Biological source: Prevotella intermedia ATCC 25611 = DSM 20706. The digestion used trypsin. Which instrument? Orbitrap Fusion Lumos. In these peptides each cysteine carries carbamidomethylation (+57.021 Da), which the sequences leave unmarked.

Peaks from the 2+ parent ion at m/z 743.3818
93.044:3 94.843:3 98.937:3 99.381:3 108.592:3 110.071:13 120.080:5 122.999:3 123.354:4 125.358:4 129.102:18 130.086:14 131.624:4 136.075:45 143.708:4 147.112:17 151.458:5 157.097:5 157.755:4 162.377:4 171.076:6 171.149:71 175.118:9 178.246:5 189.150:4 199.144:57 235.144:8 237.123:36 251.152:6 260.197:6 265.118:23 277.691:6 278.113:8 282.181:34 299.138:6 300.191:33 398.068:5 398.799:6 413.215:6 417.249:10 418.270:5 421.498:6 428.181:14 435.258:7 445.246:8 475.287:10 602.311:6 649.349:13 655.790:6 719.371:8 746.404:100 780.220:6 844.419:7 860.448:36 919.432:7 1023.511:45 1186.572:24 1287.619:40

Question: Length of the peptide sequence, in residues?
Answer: Length: 14 residues.

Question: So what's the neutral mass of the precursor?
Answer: 1484.749 Da, which is the difference m/z − 1.00728 multiplied by 2.

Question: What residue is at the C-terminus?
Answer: Lysine (K).

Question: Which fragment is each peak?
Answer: 147.112 = y1, 260.197 = y2, 418.270 = y4, 475.287 = y5, 649.349 = y7, 746.404 = y8, 860.448 = y9, 1023.511 = y10, 1186.572 = y11, 1287.619 = y12, 199.144 = b2, 300.191 = b3, 129.102 = y1-18, 130.086 = y1-17, 282.181 = b3-18, 445.246 = b4-18, 171.149 = a2, 237.123 = internal TY-28, 265.118 = internal TY, 278.113 = internal YN, 428.181 = internal TYY, 136.075 = Y immonium

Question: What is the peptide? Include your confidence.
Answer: VVTYYNPSSGTGIK (prob. 99%)